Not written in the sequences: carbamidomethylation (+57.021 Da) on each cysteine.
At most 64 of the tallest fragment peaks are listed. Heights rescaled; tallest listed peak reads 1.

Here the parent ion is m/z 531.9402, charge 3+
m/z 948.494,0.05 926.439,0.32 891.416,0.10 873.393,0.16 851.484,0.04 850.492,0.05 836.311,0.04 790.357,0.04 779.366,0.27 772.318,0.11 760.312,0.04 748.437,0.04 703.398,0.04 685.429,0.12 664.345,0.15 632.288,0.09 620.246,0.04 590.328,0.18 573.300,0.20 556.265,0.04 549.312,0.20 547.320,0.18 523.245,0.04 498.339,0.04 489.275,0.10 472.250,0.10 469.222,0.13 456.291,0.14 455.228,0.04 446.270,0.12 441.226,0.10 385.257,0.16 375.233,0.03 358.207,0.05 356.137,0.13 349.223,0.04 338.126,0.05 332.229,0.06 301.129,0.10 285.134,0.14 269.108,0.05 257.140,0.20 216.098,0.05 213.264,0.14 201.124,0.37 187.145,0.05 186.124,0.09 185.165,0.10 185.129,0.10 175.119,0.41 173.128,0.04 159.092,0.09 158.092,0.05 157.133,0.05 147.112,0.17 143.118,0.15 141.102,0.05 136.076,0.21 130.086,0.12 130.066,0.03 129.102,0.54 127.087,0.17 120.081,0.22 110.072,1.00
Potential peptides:
* LSMHYTGTLTNGK[Carbamyl]K - strong, 90%
Calculated mass: 1592.7981 Da
Precursor mass error: +0.4 ppm
Observed mass: 1592.799 Da
Peak identities: 110.072 = imm H; 129.102 = y1-H2O+; 130.086 = y1-NH3+; 136.076 = imm Y; 147.112 = y1+; 173.128 = a2+; 201.124 = b2+; 338.126 = internal SMH-H2O; 356.137 = internal SMH; 358.207 = y3-NH3+; 375.233 = y3+; 441.226 = a4+; 469.222 = b4+; 472.250 = y4-NH3+; 489.275 = y4+; 573.300 = y5-NH3+; 590.328 = y5+; 632.288 = b5+; 703.398 = y6+; 790.357 = b7+; 873.393 = b8-H2O+; 891.416 = b8+

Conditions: The origin of the sample is Dreissena polymorpha. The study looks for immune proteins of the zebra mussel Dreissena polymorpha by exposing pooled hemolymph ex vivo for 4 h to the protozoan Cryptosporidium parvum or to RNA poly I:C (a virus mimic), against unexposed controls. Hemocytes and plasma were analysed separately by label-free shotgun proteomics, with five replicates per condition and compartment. The digest was prepared with trypsin. Data acquired on Q Exactive HF.